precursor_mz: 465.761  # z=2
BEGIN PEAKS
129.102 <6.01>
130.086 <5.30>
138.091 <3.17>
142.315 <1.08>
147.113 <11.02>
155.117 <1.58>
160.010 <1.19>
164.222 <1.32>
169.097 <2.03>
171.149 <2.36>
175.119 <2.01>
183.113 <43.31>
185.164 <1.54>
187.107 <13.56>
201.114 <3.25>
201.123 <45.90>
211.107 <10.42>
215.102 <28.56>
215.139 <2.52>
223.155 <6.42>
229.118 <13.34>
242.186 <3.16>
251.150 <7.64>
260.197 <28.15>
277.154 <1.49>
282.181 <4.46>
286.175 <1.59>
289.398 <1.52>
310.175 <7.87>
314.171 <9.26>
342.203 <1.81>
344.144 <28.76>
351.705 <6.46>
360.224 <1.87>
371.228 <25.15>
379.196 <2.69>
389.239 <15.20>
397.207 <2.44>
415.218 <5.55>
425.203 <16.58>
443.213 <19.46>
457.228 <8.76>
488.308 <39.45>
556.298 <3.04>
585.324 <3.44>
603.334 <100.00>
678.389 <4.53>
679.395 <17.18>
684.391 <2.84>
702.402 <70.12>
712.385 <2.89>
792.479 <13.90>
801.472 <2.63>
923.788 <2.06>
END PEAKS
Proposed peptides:
1) EVVDVEIK: high, 99%
Chemical formula: C41H71N9O15; Monoisotopic mass: 929.5070 Da; Bonds covered: 7 of 7; Source protein: Nucleoid-associated protein SAV0479 (SAV0479, P67262); Protein positions: 51-58; Order taken from the database: none
Fragment assignments: y5 603.334, y6 702.402, a2 201.123, y4 488.308, int DVE 344.144, int VD 215.102, y2 260.197, y3-H2O 371.228, b4 443.213, b4-H2O 425.203, y3 389.239, int VD-CO 187.107, b2 229.118, y1 147.113, b2-H2O 211.107, int VVD 314.171, int DVEI 457.228, b3-H2O 310.175, y6²⁺ 351.705, y1-H2O 129.102, a4 415.218, y1-NH3 130.086, y5-H2O 585.324, y2-H2O 242.186, y6-H2O 684.391, y7 801.472, int VEI 342.203

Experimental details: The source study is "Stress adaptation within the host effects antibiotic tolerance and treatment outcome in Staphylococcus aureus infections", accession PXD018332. The specimen is from Staphylococcus aureus. Sample conditions: extract: insoluble protein fraction, trypsin digest. Enzyme: trypsin. Acquisition was done on Q Exactive.